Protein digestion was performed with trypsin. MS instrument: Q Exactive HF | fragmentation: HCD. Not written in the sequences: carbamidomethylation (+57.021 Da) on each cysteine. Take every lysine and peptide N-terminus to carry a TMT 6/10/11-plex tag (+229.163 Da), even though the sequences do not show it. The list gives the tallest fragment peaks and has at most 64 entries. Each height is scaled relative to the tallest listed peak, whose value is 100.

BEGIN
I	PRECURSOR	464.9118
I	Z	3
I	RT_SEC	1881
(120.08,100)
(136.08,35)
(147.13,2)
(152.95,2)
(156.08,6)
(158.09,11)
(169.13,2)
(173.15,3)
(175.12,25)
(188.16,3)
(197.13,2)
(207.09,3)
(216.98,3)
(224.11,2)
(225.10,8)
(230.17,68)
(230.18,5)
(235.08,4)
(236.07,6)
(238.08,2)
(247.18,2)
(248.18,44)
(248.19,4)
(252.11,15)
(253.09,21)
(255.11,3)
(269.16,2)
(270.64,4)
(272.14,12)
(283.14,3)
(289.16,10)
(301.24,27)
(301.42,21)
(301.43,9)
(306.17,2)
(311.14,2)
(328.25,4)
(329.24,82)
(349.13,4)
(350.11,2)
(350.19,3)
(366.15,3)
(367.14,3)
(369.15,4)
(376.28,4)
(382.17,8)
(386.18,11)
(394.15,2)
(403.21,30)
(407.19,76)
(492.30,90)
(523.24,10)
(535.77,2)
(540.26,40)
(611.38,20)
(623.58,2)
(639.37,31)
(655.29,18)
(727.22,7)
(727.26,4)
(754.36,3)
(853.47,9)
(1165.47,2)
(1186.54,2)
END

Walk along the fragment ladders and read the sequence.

With a charge of 3+, the precursor at m/z 464.9118 amounts to 1391.714 Da as a neutral molecule.

The y-ion series, read from the C-terminus, with a start of 19.018 (water plus a proton):
y1 175.12: +156.10 = R
y2 289.16: +114.04 = N
y3 403.21: +114.05 = N
y4 540.26: +137.05 = H
y5 655.29: +115.03 = D
y6 754.36: +99.07 = V
What remains between the final y ion and the whole peptide (MH+)? 638.36 = an unresolved gap

b series | from N-terminus | start H+ (1.007):
b1 329.24: +328.23 = V with the terminal +229.16
b2 492.30: +163.06 = Y
b3 639.37: +147.07 = F
b5 853.47: +214.10 = a gap that may be D + V (this step gives no order)

Calculated mass 1391.715 Da; matched peptide VYFVDHNNR.

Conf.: firm
Peak labels:
120.08: immonium F
136.08: immonium Y
158.09: y_1-NH3
175.12: y_1
224.11: int. HN-CO
225.10: int. DH-CO
230.17: cleaved tag
252.11: int. HN
253.09: int. DH
270.64: y_4++
272.14: y_2-NH3
283.14: int. YF-CO
289.16: y_2
301.24: a_1
311.14: int. YF
329.24: b_1
366.15: int. HNN
367.14: int. DHN
386.18: y_3-NH3
403.21: y_3
492.30: b_2
523.24: y_4-NH3
540.26: y_4
611.38: a_3
639.37: b_3
655.29: y_5
754.36: y_6
853.47: b_5